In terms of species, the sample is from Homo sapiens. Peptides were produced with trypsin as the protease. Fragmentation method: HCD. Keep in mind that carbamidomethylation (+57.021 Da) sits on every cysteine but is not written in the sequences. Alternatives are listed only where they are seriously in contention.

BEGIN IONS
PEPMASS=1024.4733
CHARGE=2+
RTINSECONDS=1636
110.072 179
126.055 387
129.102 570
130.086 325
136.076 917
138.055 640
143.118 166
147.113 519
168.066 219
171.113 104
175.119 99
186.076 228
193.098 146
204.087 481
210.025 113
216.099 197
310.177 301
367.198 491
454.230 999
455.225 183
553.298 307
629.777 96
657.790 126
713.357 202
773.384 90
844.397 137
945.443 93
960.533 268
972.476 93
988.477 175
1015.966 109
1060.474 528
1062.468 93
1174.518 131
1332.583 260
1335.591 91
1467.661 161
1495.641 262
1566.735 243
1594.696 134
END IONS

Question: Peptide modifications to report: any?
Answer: No.

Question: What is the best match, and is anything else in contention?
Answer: GIAGREEMTDNTGYVSGYK
Estimated probability: 0.99

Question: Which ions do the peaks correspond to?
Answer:
- 147.113: y1
- 310.177: y2
- 367.198: y3
- 454.230: y4
- 553.298: y5
- 773.384: y7
- 988.477: y9
- 1335.591: y12
- 171.113: b2
- 713.357: b7
- 844.397: b8
- 945.443: b9
- 1060.474: b10
- 1174.518: b11
- 1332.583: b13
- 1495.641: b14
- 129.102: y1-H2O
- 130.086: y1-NH3
- 629.777: b12-NH3^2
- 657.790: b13-H2O^2
- 143.118: a2
- 1467.661: a14
- 1015.966: parent-NH3^2
- 216.099: int NT
- 136.076: imm(Y)

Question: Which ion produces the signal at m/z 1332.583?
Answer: Ion b13 is the peak at m/z 1332.583: the first 13 residues (GIAGREEMTDNTG), charge 1+.

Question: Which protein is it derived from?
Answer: Tubulin polymerization-promoting protein family member 2 (TPPP2, P59282), residues 142 to 160.

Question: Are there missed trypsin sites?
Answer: Total missed: 1 (after R5).

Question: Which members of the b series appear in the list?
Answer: b2, b7, b8, b9, b10, b11, b13 and b14.